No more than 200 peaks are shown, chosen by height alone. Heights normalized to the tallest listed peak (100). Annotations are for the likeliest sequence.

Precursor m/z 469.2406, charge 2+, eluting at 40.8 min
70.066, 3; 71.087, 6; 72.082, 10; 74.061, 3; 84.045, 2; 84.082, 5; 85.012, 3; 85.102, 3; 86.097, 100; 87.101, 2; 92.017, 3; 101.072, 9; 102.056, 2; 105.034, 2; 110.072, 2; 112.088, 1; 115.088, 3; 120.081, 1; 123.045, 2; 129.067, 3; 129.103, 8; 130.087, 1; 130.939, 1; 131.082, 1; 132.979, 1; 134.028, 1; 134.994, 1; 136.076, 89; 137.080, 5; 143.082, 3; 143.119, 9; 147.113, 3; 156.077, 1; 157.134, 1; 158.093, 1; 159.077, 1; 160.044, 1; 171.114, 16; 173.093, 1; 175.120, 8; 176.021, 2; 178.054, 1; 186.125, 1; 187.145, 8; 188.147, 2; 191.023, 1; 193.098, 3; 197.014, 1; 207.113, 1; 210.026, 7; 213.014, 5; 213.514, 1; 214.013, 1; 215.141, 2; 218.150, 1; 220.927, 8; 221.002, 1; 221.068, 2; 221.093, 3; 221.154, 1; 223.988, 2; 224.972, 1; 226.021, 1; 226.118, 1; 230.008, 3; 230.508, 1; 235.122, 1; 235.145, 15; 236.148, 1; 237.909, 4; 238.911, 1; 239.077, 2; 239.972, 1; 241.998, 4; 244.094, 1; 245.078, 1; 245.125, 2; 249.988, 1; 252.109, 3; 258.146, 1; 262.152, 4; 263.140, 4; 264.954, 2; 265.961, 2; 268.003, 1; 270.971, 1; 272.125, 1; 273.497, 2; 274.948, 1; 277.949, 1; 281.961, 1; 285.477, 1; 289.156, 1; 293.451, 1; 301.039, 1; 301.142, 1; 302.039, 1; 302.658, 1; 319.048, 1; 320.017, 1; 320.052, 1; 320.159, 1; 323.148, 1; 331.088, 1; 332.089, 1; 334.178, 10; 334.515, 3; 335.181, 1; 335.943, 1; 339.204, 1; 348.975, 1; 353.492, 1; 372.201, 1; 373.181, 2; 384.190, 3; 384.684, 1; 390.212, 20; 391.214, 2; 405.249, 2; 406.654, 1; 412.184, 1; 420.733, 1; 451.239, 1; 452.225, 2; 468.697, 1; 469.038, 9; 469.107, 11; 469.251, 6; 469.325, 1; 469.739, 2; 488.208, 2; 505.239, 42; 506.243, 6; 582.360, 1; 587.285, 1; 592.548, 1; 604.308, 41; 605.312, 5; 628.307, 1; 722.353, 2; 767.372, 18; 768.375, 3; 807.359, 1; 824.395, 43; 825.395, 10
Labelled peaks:
m/z 175.120: y1 +R
m/z 262.152: y2 +S
m/z 390.212: y3 +Q
m/z 505.239: y4 +D
m/z 604.308: y5 +V
m/z 302.658: y5^2+
m/z 767.372: y6 +Y
m/z 384.190: y6^2+
m/z 824.395: y7 +G
m/z 171.114: b2 +LG
m/z 334.178: b3 +Y
m/z 158.093: y1-NH3
m/z 245.125: y2-NH3
m/z 372.201: y3-H2O
m/z 373.181: y3-NH3
m/z 488.208: y4-NH3
m/z 587.285: y5-NH3
m/z 143.119: a2
m/z 193.098: int GY-CO
m/z 221.093: int GY
m/z 235.145: int YV-CO
m/z 244.094: int DQ
m/z 263.140: int YV
m/z 72.082: immonium V
m/z 84.045: immonium Q-NH3
m/z 86.097: immonium L/I
m/z 101.072: immonium Q
m/z 112.088: immonium R-NH3
m/z 136.076: immonium Y
m/z 87.101: immonium L/I isotope
m/z 137.080: immonium Y isotope
m/z 236.148: int YV-CO isotope
m/z 335.181: b3 isotope
m/z 391.214: y3 isotope
m/z 506.243: y4 isotope
m/z 605.312: y5 isotope
m/z 768.375: y6 isotope
m/z 825.395: y7 isotope
Putative IDs:
#1 LGYVDQSR, 0.99
Mods: none | Molecular formula: C40H64N12O14 | Mass error: +0.2 ppm | Backbone bonds with an ion: 7 of 7 | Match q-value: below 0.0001 | Precursor neutral mass: 936.467 Da | Residues whose order the peaks leave open: none

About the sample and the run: Digestion: trypsin. The instrument used was Q Exactive.